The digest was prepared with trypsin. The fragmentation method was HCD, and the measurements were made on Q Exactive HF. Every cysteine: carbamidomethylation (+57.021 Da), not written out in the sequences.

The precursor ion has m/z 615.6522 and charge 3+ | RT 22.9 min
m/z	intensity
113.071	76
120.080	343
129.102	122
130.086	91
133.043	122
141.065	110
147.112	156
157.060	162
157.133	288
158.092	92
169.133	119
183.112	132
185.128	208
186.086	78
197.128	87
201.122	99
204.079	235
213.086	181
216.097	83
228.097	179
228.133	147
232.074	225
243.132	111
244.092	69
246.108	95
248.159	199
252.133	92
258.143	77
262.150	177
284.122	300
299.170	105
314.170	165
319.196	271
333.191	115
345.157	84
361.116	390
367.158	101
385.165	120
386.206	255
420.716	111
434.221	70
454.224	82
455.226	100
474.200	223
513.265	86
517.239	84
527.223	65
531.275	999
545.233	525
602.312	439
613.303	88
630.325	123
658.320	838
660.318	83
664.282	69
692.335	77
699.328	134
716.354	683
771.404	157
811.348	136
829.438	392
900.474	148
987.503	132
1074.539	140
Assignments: 147.11 y1 | 248.16 y2 | 319.20 y3 | 434.22 y4 | 531.28 y5 | 602.31 y6 | 716.35 y7 | 829.44 y8 | 900.47 y9 | 987.50 y10 | 1074.54 y11 | 232.07 b2 | 361.12 b3 | 474.20 b4 | 545.23 b5 | 658.32 b6 | 771.40 b7 | 129.10 y1-H2O | 130.09 y1-NH3 | 513.27 y5-H2O | 699.33 y7-NH3 | 527.22 b5-H2O | 133.04 a1 | 204.08 a2 | 517.24 a5 | 630.33 a6 | 157.13 internal-LA-CO | 158.09 internal-NA-CO | 183.11 internal-LS-H2O | 185.13 internal-LA | 186.09 internal-NA | 201.12 internal-LS | 213.09 internal-PD | 228.10 internal-SSA-H2O | 228.13 internal-LN | 243.13 internal-EL | 246.11 internal-SSA | 284.12 internal-APD | 299.17 internal-ALN | 314.17 internal-AEL
Rank 1: CAELALLSSALNAPDATK
P(correct): 99%
Competing matches: -
Formula: C78H133N21O28S; Precursor mass error: -0.1 ppm; Explained intensity: 77%; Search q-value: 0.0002; Measured neutral mass: 1843.935 Da; Residues whose order the peaks leave open: C1-A2